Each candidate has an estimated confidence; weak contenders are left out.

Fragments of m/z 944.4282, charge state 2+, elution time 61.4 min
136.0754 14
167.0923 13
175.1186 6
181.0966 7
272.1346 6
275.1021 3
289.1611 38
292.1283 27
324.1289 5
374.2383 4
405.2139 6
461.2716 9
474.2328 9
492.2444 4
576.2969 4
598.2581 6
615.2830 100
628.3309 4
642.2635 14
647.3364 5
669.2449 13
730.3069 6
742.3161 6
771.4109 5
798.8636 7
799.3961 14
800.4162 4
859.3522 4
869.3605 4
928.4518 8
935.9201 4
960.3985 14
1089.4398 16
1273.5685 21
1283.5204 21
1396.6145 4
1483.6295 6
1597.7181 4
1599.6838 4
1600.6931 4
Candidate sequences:
1) YQLSIH[Carbamidomethyl]ETEDPNDNR	90%
Elemental formula: C78H118N24O31 | Bond coverage: 11 of 14 | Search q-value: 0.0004 | Source protein: Sodium/potassium-transporting ATPase subunit alpha-3 (Atp1a3, Q6PIC6) | Location: 478-492
What each peak is: 136.0754: immonium Y, 175.1186: y1, 272.1346: y2-NH3, 275.1021: b2-NH3, 289.1611: y2, 292.1283: b2, 324.1289: int H[Carbamidomethyl]E, 405.2139: b3, 474.2328: b4-H2O, 492.2444: b4, 598.2581: y5-NH3, 615.2830: y5, 642.2635: y10^2, 730.3069: y6, 742.3161: y12^2, 798.8636: y13^2, 859.3522: y7, 928.4518: b7, 960.3985: y8, 1089.4398: y9, 1273.5685: b10, 1283.5204: y10, 1396.6145: y11, 1483.6295: y12, 1599.6838: b13, 1600.6931: b13+i

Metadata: Sample organism: Mus musculus. Experimental condition: genotype: wild type. Protein cleavage by trypsin. Fragmentation by HCD; spectra measured on Q Exactive Plus.